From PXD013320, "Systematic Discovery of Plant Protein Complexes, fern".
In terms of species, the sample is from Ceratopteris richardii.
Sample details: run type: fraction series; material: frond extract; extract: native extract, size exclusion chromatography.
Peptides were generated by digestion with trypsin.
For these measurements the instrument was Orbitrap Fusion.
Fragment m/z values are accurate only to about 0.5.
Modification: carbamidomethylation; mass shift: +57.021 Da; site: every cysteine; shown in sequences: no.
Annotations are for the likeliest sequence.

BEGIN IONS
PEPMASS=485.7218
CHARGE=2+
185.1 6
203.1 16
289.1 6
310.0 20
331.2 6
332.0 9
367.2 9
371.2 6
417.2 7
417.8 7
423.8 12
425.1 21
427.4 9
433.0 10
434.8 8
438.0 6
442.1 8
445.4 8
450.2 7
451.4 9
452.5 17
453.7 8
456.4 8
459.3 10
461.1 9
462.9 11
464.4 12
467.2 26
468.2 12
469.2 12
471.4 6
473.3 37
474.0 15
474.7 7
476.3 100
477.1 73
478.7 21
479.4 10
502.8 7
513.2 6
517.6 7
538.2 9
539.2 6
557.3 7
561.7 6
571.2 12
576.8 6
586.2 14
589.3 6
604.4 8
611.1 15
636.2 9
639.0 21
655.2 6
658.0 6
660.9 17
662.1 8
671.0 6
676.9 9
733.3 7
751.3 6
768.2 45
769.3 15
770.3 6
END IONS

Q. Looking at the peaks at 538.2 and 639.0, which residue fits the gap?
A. The observed gap, 100.8, agrees with the residue mass of threonine (T), 101.0.

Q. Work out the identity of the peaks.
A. y2 +YK (310.0), y3 +D (425.1), y4 +I (538.2), y5 +T (639.0), y6 +E (768.2), y7^2+ +D (442.1), b2 +SD (203.1), b3 +E (332.0), b4 +T (433.0), p-H2O^2+ (476.3), y6 13C (769.3)

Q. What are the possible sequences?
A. SDETIDYK
How sure: high
Could also be: none found

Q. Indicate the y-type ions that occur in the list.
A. y2, y3, y4, y5, y6 and y7.

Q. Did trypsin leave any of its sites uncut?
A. No missed sites.

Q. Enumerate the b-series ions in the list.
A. b2, b3 and b4.